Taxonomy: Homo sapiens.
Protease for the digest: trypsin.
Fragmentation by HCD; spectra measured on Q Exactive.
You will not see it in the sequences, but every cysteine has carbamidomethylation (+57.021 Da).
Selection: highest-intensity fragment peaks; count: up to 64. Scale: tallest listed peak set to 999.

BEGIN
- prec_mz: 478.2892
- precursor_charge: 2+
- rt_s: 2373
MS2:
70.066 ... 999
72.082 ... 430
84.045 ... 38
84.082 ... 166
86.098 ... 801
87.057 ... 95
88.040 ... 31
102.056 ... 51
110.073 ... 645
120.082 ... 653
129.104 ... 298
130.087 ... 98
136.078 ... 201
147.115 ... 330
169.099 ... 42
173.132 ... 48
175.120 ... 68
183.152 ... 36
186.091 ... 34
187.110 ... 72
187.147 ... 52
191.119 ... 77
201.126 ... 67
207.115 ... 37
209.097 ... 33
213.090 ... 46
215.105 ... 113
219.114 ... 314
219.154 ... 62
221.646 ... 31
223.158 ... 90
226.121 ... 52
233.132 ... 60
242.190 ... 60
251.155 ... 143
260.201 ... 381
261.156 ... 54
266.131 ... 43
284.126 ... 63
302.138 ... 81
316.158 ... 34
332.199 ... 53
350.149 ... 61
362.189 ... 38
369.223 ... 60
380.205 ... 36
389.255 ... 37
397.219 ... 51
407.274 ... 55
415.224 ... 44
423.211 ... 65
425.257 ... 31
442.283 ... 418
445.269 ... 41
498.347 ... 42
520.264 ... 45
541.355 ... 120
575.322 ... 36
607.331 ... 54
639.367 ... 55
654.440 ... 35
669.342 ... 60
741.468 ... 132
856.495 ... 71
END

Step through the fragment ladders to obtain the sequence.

The precursor sits at m/z 478.2892 with charge 2+, so the neutral mass is 954.564 Da.

y series | from C-terminus | start H2O + H+ (19.018):
y1 175.120: +156.102 = R
y 442.283: +267.163 = a gap (residues unknown)
y 541.355: +99.072 = V
y 654.440: +113.085 = L/I
y 741.468: +87.028 = S
y 856.495: +115.027 = D
Difference between MH+ and the last y ion: 99.08 = V

b ions: N-terminus first, starting mass one proton (1.007):
b2 215.105: +214.098 = a gap, perhaps D + V
b3 302.138: +87.033 = S
b4 415.224: +113.086 = L/I

From these steps alone: VDSLV[267.163 Da]R. Each L may be isoleucine.

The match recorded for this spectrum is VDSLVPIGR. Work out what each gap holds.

PIG weighs 267.158, for the gap of 267.163.
Total: 954.550 Da calculated, 954.564 Da from the precursor.

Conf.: 99%
Peak identities: 175.120 -> y1 +R, 442.283 -> y4 +PIG, 221.646 -> y4²⁺, 541.355 -> y5 +V, 654.440 -> y6 +L, 741.468 -> y7 +S, 856.495 -> y8 +D, 215.105 -> b2 +VD, 302.138 -> b3 +S, 415.224 -> b4 +L, 425.257 -> y4-NH3, 284.126 -> b3-H2O, 397.219 -> b4-H2O, 187.110 -> a2, 173.132 -> internal SL-CO, 201.126 -> internal SL, 70.066 -> imm. P, 72.082 -> imm. V, 86.098 -> imm. L/I, 88.040 -> imm. D